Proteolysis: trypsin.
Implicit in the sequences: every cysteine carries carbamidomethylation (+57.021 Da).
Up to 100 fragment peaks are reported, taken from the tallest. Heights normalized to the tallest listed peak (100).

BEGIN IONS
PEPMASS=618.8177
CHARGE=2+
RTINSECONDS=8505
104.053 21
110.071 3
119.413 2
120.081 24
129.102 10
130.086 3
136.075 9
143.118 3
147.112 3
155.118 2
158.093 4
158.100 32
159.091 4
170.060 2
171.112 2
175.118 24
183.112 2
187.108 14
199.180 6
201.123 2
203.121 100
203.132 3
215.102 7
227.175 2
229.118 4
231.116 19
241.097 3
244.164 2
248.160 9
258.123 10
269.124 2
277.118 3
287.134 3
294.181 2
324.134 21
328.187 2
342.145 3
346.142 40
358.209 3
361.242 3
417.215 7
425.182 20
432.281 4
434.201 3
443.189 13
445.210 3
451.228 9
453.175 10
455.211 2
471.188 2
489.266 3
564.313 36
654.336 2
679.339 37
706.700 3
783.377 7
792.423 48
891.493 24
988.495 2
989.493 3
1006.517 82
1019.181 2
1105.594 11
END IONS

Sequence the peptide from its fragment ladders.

Precursor at m/z 618.8177 and 2+, hence neutral mass 1235.621 Da.

y series, C-terminal residue first, counted from water plus a proton (19.018):
y1 175.118: +156.100 = R
y3 451.228: +276.110 = a gap that may be E + F (this step gives no order)
y4 564.313: +113.085 = L/I
y5 679.339: +115.026 = D
y6 792.423: +113.084 = L/I
y7 891.493: +99.070 = V
y8 1006.517: +115.024 = D
y9 1105.594: +99.077 = V
How far from the last y ion to MH+? 131.03 = M

b series (read from the N-terminus; start 1.007, a proton):
b2 231.116: +230.109 = a gap that may be E + T, or M + V (this step gives no order)
b3 346.142: +115.026 = D
b4 445.210: +99.068 = V

Partial sequence: MVDVLDL<gap 276.110>R. L stands for leucine or isoleucine, which have the same mass.

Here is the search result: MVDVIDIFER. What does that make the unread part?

Gap 276.110 -> FE (276.111)
The peptide's calculated mass is 1235.622 Da.

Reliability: 99%
Annotation: 175.118 -> y_1, 451.228 -> y_3, 564.313 -> y_4, 679.339 -> y_5, 792.423 -> y_6, 891.493 -> y_7, 1006.517 -> y_8, 1105.594 -> y_9, 231.116 -> b_2, 346.142 -> b_3, 445.210 -> b_4, 158.093 -> y_1-17, 287.134 -> y_2-17, 434.201 -> y_3-17, 989.493 -> y_8-17, 203.121 -> a_2, 417.215 -> a_4, 187.108 -> internal-VD-28, 201.123 -> internal-ID-28, 215.102 -> internal-VD, 229.118 -> internal-ID, 277.118 -> internal-FE, 328.187 -> internal-DVI, 489.266 -> internal-IDIF, 104.053 -> imm M, 120.081 -> imm F